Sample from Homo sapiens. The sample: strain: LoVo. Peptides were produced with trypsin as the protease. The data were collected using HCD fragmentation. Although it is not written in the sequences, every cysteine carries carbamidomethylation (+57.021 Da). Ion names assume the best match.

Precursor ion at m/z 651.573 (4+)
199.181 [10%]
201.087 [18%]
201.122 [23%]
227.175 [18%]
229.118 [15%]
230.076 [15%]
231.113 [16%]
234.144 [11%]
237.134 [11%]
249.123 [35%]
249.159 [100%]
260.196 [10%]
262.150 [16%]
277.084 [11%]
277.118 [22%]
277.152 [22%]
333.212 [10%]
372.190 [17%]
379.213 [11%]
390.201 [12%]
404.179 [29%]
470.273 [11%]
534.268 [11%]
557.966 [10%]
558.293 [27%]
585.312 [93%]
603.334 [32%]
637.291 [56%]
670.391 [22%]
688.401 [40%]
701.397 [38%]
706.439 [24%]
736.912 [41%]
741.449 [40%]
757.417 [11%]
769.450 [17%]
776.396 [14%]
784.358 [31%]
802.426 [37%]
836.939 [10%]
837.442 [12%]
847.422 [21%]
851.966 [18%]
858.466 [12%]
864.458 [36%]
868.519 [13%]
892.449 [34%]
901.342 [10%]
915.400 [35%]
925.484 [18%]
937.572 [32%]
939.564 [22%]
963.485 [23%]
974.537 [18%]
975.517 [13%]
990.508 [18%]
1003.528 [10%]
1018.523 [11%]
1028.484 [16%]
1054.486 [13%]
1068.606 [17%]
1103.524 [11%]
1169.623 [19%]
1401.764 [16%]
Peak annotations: {"234.144": "y2 +SK", "333.212": "y3 +V", "470.273": "y4 +H", "670.391": "y6 +SL", "769.450": "y7 +V", "868.519": "y8 +V", "939.564": "y9 +A", "1068.606": "y10 +E", "603.334": "y11^2 +H", "1401.764": "y13 +PV", "701.397": "y13^2", "736.912": "y14^2 +A", "802.426": "y15^2 +M", "851.966": "y16^2 +V", "925.484": "y17^2 +M(ox)", "277.152": "b2 +YI", "901.342": "b7", "249.159": "a2", "534.268": "PVHEA internal"}
Potential peptides:
1. YITSCEM(ox)VMAPVHEAVVSLHVSK	confident, 99%
Mods: oxidation on M7
Formula: C113H183N29O35S3
From protein: THO complex subunit 2 (THOC2, Q8NI27)
Location: 849-871
Observed mass: 2602.263 Da
Order taken from the database: Y1-I2, T3-E6, P11-V12, S18-L19, S22-K23